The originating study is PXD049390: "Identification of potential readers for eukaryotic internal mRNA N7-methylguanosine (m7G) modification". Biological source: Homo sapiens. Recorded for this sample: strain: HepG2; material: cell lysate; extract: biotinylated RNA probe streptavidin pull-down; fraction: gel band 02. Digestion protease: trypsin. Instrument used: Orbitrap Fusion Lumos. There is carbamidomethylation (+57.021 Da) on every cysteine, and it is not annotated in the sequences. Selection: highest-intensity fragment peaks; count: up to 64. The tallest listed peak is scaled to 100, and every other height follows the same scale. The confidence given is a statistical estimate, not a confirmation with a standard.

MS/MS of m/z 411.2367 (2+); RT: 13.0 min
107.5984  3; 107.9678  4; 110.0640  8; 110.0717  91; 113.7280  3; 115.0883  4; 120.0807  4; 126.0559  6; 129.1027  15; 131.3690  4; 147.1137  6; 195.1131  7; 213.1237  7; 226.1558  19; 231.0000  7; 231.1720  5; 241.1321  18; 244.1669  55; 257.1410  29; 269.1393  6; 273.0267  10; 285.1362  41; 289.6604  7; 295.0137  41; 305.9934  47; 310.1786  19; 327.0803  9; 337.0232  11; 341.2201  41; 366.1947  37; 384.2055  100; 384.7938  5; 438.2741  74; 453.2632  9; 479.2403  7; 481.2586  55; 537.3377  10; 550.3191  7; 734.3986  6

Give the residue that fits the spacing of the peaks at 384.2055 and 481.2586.
The match is proline (P): gap 97.0531, residue mass 97.0528.

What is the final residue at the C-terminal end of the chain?
That is lysine (K).

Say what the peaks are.
147.11 -> y1 +K; 244.17 -> y2 +P; 341.22 -> y3 +P; 438.27 -> y4 +P; 537.34 -> y5 +V; 285.14 -> b2 +HF; 384.21 -> b3 +V; 481.26 -> b4 +P; 241.13 -> b4++; 289.66 -> b5++ +P; 129.10 -> y1-H2O; 226.16 -> y2-H2O; 366.19 -> b3-H2O; 257.14 -> a2; 453.26 -> a4; 195.11 -> internal-PP; 110.07 -> immonium H; 120.08 -> immonium F

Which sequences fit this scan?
{"HFVPPPK": 0.95}

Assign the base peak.
At m/z 384.2055: b3, corresponding to the first 3 residues (HFV), charge 1+.

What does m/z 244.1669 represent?
The peak at m/z 244.1669 comes from y2, that is, the last 2 residues (PK), charge 1+.

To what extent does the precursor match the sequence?
Theoretical m/z 411.2371; mass error -0.9 ppm.

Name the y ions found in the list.
y1, y2, y3, y4 and y5.